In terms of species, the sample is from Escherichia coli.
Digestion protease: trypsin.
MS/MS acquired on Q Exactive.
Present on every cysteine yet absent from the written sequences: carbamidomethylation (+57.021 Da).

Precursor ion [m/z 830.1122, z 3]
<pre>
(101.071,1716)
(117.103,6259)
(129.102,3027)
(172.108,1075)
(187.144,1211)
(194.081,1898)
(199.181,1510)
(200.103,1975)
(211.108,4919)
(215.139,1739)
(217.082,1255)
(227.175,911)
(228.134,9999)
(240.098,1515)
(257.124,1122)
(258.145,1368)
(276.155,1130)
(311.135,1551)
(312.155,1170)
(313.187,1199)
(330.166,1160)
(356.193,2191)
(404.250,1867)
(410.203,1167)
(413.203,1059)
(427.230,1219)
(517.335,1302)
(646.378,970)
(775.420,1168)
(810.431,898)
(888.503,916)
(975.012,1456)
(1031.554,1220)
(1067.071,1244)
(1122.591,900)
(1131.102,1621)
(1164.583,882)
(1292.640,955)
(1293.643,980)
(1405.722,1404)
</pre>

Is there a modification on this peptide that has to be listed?
Yes - oxidation on M13.

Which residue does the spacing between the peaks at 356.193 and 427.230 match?
Observed difference: 71.037. Matching residue: alanine (A). Residue mass: 71.037.

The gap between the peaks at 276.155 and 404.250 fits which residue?
Here the gap is 128.095, a match for lysine (K) with its residue mass of 128.095.

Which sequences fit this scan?
- VQQAIDTITLLQM[Oxidation]EIEELKEK	99%

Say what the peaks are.
y2 at 276.155, y3 at 404.250, y4 at 517.335, y5 at 646.378, y6 at 775.420, y7 at 888.503, y9 at 1164.583, y10 at 1292.640, y11 at 1405.722, y13++ at 810.431, y16++ at 975.012, y17++ at 1031.554, y18++ at 1067.071, y19++ at 1131.102, b2 at 228.134, b3 at 356.193, b4 at 427.230, y1-H2O at 129.102, y2-H2O at 258.145, y19-NH3++ at 1122.591, b2-NH3 at 211.108, b4-NH3 at 410.203, QA-CO internal at 172.108, TI-CO internal at 187.144, LL-CO internal at 199.181, QA internal at 200.103, TI internal at 215.139, DT internal at 217.082, LL internal at 227.175, QQ internal at 257.124, IDT-H2O internal at 312.155, QAI internal at 313.187, IDT internal at 330.166, imm. Q at 101.071, y10 13C at 1293.643